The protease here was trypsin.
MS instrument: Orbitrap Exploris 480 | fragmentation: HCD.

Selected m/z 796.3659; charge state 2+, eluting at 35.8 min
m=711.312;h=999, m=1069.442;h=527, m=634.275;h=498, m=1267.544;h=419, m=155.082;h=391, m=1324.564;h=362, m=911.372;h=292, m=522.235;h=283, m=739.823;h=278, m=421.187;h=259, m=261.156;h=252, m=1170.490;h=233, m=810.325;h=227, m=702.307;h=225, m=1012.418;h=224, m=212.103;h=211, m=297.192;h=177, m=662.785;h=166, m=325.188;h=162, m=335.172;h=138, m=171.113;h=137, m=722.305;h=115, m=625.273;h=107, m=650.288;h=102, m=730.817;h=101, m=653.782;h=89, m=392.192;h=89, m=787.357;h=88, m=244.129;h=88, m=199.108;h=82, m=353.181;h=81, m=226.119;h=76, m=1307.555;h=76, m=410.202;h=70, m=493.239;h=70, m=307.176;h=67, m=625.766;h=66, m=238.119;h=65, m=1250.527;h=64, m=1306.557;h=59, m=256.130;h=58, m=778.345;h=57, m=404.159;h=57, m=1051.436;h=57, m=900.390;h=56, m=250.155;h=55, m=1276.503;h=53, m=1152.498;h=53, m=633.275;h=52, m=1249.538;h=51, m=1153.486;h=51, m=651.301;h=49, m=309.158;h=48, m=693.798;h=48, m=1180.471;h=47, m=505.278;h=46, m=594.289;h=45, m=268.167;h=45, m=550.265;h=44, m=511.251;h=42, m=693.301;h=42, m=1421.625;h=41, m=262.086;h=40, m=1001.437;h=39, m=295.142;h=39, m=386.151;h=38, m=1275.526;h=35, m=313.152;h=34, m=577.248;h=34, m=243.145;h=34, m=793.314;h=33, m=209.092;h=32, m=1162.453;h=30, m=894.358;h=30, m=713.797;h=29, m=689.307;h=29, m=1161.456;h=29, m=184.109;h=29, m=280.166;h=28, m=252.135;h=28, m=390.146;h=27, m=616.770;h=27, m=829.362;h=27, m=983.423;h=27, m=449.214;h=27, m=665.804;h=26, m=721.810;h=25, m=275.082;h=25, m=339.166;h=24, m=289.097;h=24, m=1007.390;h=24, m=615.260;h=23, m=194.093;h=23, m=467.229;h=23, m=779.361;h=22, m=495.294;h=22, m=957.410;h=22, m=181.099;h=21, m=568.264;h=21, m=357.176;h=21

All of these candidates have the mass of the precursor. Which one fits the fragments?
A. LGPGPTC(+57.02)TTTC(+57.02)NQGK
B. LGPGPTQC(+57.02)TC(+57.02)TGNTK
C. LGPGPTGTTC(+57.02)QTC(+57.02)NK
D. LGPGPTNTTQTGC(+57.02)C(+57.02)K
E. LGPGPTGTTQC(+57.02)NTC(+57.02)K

Option C. Matching b and y ions: 12 for A, 12 for B, 19 for C, 12 for D and 16 for E.

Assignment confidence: 99%
Annotated peaks: 155.082: internal GP, 171.113: b2+, 181.099: internal PT-H2O, 199.108: internal PT, 212.103: internal GPG, 238.119: internal GPT-H2O, 243.145: y2-H2O+, 244.129: y2-NH3+, 250.155: b3-H2O+, 252.135: internal PGP, 256.130: internal GPT, 261.156: y2+, 262.086: internal TC(+57.02), 268.167: b3+, 275.082: internal C(+57.02)N, 289.097: internal C(+57.02)Q, 297.192: a4+, 307.176: b4-H2O+, 309.158: internal GPGP, 313.152: internal GPTG, 325.188: b4+, 353.181: internal PGPT, 357.176: internal PTGT, 390.146: internal TC(+57.02)Q, 404.159: y3-NH3+, 410.202: internal PGPTG, 421.187: y3+, 505.278: b6-H2O+, 511.251: internal PGPTGT, 522.235: y4+, 625.273: y11-H2O++, 625.766: y11-NH3++, 634.275: y11++, 650.288: y5+, 653.782: y12-H2O++, 662.785: y12++, 702.307: y13-H2O++, 711.312: y13++, 730.817: y14-H2O++, 739.823: y14++, 787.357: prec-H2O++, 810.325: y6+, 911.372: y7+, 1012.418: y8+, 1051.436: y9-H2O+, 1069.442: y9+, 1170.490: y10+, 1249.538: y11-H2O+, 1250.527: y11-NH3+, 1267.544: y11+, 1306.557: y12-H2O+, 1307.555: y12-H2O+ iso1, 1324.564: y12+, 1421.625: y13+